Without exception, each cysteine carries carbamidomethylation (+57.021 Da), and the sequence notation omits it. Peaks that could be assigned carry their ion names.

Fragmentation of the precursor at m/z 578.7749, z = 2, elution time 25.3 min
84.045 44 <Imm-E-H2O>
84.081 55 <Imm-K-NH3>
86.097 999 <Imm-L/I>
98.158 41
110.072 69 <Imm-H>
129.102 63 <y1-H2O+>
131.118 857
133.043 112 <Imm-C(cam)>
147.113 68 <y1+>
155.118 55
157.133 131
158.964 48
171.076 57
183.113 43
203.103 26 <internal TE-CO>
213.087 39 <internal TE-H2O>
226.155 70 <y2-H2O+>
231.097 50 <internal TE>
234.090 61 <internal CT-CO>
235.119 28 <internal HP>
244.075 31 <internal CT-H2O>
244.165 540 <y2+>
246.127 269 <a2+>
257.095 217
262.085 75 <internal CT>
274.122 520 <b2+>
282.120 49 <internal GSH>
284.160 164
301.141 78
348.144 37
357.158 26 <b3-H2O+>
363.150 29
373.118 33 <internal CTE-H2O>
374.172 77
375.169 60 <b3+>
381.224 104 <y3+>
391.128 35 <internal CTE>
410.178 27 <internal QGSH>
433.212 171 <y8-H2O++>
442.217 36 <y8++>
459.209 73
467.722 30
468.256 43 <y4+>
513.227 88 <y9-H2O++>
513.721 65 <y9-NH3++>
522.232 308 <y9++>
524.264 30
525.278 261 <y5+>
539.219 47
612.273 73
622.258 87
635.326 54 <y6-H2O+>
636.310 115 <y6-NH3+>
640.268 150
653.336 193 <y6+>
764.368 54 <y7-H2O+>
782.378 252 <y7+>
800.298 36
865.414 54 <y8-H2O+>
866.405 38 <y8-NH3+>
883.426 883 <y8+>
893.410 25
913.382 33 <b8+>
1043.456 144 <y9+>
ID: LCTEQGSHPK
Confidence: 0.99
Mass error: +0.9 ppm; Source protein: Myosin-11 (MYH11, P35749); Protein positions: 553-562; Species: Homo sapiens; Neutral mass: 1155.535 Da; Order taken from the database: none

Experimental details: The sample originates from Homo sapiens. The protease here was trypsin. For these measurements the instrument was Q Exactive Plus and fragmentation was done by HCD.